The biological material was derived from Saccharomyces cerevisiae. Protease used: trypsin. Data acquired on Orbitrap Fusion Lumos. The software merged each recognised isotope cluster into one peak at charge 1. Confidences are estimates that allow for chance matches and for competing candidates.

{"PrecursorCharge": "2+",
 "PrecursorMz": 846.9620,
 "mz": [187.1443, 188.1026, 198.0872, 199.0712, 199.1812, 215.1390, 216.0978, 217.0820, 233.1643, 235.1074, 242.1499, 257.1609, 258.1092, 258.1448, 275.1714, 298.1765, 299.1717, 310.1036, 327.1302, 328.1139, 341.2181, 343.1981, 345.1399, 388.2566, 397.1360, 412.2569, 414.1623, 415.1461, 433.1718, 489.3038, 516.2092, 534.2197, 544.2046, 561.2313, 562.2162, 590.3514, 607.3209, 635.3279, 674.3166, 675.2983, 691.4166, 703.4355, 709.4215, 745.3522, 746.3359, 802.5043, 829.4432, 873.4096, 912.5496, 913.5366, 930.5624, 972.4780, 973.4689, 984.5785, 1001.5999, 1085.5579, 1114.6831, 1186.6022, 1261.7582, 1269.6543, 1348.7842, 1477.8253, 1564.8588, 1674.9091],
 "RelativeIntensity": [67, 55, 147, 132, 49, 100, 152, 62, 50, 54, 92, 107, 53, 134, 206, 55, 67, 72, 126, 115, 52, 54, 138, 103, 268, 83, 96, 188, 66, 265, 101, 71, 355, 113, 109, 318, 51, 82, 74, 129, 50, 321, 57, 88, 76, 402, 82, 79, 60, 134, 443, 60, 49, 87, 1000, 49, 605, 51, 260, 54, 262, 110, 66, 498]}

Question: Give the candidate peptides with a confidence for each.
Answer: QSESFLAQVLTTIQK
How sure: 99%
Runners-up: none close

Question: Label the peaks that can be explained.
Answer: 187.1443: internal LT-28; 188.1026: a2; 198.0872: b2-18; 199.0712: b2-17; 215.1390: internal LT; 216.0978: b2; 217.0820: internal SE; 235.1074: internal SF; 242.1499: internal IQ; 257.1609: y2-18; 258.1448: y2-17; 275.1714: y2; 299.1717: internal AQV; 327.1302: b3-18; 328.1139: b3-17; 341.2181: internal QVL; 343.1981: internal TIQ; 345.1399: b3; 388.2566: y3; 412.2569: internal LAQV; 414.1623: b4-18; 415.1461: b4-17; 489.3038: y4; 561.2313: b5-18; 562.2162: b5-17; 590.3514: y5; 674.3166: b6-18; 675.2983: b6-17; 703.4355: y6; 745.3522: b7-18; 746.3359: b7-17; 802.5043: y7; 873.4096: b8-18; 912.5496: y8-18; 913.5366: y8-17; 930.5624: y8; 972.4780: b9-18; 973.4689: b9-17; 984.5785: y9-17; 1001.5999: y9; 1085.5579: b10-18; 1114.6831: y10; 1186.6022: b11-18; 1261.7582: y11; 1348.7842: y12; 1477.8253: y13; 1564.8588: y14

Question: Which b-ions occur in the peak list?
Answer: b2 and b3.

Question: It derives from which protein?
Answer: Myosin-2 (MYO2, P19524), residues 1220 to 1234.

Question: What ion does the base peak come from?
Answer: It is y9 at m/z 1001.5999: the last 9 residues (AQVLTTIQK), charge 1+.

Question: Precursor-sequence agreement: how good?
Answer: Computed m/z 846.9620, giving 0.0 ppm error.